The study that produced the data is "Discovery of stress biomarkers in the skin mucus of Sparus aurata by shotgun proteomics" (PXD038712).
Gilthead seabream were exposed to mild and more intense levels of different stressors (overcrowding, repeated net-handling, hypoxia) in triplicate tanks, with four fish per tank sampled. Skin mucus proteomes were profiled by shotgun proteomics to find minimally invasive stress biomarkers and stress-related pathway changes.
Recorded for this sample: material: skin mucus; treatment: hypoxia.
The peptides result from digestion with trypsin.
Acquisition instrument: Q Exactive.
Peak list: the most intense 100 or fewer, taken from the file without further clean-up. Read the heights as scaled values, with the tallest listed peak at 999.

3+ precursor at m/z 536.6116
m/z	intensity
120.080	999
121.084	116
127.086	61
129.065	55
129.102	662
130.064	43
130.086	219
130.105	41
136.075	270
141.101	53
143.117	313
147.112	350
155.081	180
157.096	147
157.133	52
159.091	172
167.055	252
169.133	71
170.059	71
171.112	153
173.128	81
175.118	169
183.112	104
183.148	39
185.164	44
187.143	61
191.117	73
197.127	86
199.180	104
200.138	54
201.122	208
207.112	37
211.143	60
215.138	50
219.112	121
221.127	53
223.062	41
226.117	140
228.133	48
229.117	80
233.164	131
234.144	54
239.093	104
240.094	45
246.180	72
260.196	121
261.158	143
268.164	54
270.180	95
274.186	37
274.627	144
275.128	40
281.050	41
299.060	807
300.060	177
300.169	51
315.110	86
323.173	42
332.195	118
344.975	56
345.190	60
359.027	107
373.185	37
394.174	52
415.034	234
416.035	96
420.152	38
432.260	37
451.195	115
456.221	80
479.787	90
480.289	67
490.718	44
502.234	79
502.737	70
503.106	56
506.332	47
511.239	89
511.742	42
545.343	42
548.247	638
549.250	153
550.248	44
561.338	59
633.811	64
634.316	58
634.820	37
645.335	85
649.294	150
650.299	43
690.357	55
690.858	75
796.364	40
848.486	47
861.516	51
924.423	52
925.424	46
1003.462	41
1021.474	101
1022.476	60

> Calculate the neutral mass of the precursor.
1606.813 Da, the result of (m/z minus 1.00728) times 3.

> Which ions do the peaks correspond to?
147.112 → y1
234.144 → y2
394.174 → y3
451.195 → y4
548.247 → y5
274.627 → y5++
649.294 → y6
796.364 → y7
924.423 → y9
1021.474 → y10
511.239 → y10++
157.096 → b2
270.180 → b3
130.086 → y1-NH3
1003.462 → y10-H2O
502.234 → y10-H2O++
129.102 → a2
226.117 → int(PGA)
268.164 → int(AVP)
315.110 → int(PGC(+57.02))
332.195 → int(LFA)
373.185 → int(PGAF)
120.080 → immonium F
121.084 → immonium F isotope
130.105 → a2 isotope
275.128 → y5++ isotope
502.737 → y10-H2O++ isotope
511.742 → y10++ isotope
549.250 → y5 isotope
550.248 → y5 2nd isotope
650.299 → y6 isotope
925.424 → y9 isotope
1022.476 → y10 isotope

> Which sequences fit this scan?
GVLFAVPGAFTPGC(+57.02)SK
Est. probability: 99%
Lower-ranked matches: n/a

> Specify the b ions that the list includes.
b2 and b3.

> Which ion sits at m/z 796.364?
The signal at m/z 796.364 is annotated y7: the last 7 residues (FTPGCSK), charge 1+.

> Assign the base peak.
The signal at m/z 120.080 corresponds to immonium F, namely the immonium ion of phenylalanine.